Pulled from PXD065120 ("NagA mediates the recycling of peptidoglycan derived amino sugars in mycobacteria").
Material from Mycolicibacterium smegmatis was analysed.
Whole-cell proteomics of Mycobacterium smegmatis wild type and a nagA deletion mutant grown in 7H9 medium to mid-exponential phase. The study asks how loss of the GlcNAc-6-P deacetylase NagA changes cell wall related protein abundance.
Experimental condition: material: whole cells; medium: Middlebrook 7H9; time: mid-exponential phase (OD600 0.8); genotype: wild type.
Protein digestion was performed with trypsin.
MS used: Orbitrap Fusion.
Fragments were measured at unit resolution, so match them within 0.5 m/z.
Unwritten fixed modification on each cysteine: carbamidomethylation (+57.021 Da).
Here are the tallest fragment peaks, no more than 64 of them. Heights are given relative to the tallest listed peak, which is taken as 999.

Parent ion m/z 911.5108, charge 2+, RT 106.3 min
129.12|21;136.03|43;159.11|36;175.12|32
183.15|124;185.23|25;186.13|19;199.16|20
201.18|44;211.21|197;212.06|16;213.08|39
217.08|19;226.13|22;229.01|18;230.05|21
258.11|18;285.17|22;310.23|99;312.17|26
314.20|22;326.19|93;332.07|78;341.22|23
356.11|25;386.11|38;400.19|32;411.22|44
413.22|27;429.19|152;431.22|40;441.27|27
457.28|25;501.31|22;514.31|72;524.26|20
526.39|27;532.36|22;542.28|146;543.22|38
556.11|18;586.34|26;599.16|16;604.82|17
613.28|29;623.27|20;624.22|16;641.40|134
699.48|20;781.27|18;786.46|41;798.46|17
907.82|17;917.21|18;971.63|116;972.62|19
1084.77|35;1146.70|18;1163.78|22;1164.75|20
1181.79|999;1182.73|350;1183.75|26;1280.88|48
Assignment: TDDPLVPLPAATVMLIR - 99%
Modifications: none
Elemental formula: C82H140N20O24S
Calculated mass: 1821.0070 Da
Precursor error: +0.0 ppm
Protein's organism: Mycolicibacterium smegmatis
Observed mass: 1821.007 Da
Residues whose order the peaks leave open: T1-D3, P9-V13, M14-I16
Assigned peaks: {"175.12": "y1", "199.16": "b2-18", "314.20": "b3-18", "332.07": "b3", "411.22": "b4-18", "429.19": "b4", "524.26": "b5-18", "532.36": "y4", "542.28": "b5", "543.22": "b5+i", "613.28": "a6", "623.27": "b6-18", "641.40": "b6", "786.46": "y7-17", "971.63": "y9", "972.62": "y9+i", "1084.77": "y10", "1181.79": "y11", "1182.73": "y11+i", "1280.88": "y12"}